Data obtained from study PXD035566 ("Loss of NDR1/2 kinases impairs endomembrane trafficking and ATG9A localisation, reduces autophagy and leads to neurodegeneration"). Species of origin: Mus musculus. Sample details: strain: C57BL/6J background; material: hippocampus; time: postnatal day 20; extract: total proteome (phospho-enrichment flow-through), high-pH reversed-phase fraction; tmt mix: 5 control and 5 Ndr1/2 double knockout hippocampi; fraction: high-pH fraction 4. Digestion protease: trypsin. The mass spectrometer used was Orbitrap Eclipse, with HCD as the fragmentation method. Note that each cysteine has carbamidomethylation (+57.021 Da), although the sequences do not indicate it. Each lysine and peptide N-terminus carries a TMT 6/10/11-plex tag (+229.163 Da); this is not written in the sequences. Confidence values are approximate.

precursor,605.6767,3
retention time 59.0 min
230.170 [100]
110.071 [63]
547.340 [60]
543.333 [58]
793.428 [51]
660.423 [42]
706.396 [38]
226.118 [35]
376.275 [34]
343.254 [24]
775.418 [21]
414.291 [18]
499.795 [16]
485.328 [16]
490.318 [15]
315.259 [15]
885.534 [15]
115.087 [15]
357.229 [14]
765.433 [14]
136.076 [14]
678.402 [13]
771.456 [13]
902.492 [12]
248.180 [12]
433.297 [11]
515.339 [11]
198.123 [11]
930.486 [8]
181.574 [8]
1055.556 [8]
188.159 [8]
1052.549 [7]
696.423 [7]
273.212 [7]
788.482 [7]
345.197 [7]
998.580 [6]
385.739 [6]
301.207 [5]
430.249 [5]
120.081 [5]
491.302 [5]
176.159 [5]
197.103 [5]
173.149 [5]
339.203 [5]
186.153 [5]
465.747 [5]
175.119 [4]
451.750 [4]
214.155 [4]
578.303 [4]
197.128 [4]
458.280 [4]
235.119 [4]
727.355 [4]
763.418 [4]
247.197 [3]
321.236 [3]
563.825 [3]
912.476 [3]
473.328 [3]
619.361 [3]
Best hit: IAEYSHPQLGGGK - very high
Mods: only the fixed ones | Formula: C76[13C]8H133N19[15N]2O23 | Calculated monoisotopic mass: 1814.0092 Da | Explained intensity: 77% | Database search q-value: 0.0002 | Protein: Protocadherin 17 (Pcdh17, Q5HZI5) | Location: 742-754 | Precursor neutral mass: 1814.008 Da
Peak assignments: tag ion 230.170, immonium H 110.071, y4 547.340, b3 543.333, b5 793.428, y5 660.423, b4 706.396, internal-PQ 226.118, y1 376.275, b1 343.254, b5-H2O 775.418, b2 414.291, y3 490.318, a1 315.259, y7 885.534, a5 765.433, immonium Y 136.076, a4 678.402, y6-NH3 771.456, a6 902.492, y2 433.297, a3 515.339, internal-PQ-CO 198.123, b6 930.486, y6 788.482, internal-PQL 339.203, b6 2+ 465.747, b8 2+ 578.303, internal-HP 235.119, b6-H2O 912.476